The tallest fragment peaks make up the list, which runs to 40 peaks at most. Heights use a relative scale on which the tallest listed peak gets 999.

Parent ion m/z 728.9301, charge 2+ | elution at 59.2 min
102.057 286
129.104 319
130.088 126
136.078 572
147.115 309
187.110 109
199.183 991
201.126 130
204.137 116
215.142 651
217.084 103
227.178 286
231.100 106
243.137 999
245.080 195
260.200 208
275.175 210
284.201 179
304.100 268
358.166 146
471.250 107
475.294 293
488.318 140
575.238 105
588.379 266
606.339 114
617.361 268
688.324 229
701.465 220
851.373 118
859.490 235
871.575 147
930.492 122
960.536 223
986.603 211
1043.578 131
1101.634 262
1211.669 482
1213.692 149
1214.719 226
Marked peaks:
* 147.12 = y1 +K
* 204.14 = y2 +G
* 275.18 = y3 +A
* 475.29 = y5 +SI
* 588.38 = y6 +I
* 701.47 = y7 +I
* 871.58 = y9 +GL
* 986.60 = y10 +N[Deamidated]
* 1101.63 = y11 +D
* 1214.72 = y12 +L
* 243.14 = b2 +LE
* 471.25 = b4 +LD
* 129.10 = y1-H2O
* 130.09 = y1-NH3
* 187.11 = y2-NH3
* 215.14 = a2
* 199.18 = int. LI-CO
* 201.13 = int. IS
* 227.18 = int. LI
* 284.20 = int. GLI
* 358.17 = int. ELD
* 102.06 = immonium E
Best candidate: LELDN[Deamidated]GLIISIAGK (99%)
Molecular formula: C65H113N15O22 | Theoretical neutral mass: 1455.8185 Da | Mass error: +18.6 ppm | Intensity explained: 64% | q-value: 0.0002 | Precursor neutral mass: 1455.846 Da | Residues the ladder does not order: L1-E2, G6-L7, S10-I11

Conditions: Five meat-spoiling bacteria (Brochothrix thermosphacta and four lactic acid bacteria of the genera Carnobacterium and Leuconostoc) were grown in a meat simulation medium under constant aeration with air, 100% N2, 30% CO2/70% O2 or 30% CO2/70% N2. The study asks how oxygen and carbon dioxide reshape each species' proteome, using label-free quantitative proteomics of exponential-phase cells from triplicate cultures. The proteins were cleaved with trypsin. Peptides were fragmented with HCD and the spectra were recorded on Q Exactive HF-X.